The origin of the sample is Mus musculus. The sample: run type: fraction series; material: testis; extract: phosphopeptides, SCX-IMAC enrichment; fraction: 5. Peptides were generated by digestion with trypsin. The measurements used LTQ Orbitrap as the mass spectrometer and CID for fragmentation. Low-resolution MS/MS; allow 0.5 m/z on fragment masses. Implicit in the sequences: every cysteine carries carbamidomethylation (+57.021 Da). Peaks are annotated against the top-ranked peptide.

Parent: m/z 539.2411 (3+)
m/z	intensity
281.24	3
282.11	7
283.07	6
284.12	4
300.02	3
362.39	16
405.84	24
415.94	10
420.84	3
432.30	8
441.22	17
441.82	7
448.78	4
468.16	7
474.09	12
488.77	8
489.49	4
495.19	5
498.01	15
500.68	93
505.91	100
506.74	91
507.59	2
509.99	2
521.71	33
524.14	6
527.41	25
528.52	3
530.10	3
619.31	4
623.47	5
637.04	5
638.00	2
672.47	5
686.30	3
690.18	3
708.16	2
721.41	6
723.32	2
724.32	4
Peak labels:
723.32: y7
362.39: y7^2+
405.84: y8^2+
441.22: y9^2+
498.01: y10^2+
721.41: y13^2+
432.30: y9-H2O^2+
488.77: y10-H2O^2+
672.47: y13-H3PO4^2+
524.14: b5-H3PO4
686.30: b14-H3PO4^2+
Best hit: SSS(ph)S(ph)LLASPSHIAAK
Reliability: 55%
Alternative assignments: SSS(ph)SLLAS(ph)PSHIAAK 15%; S(ph)SSS(ph)LLASPSHIAAK 5%; other 25%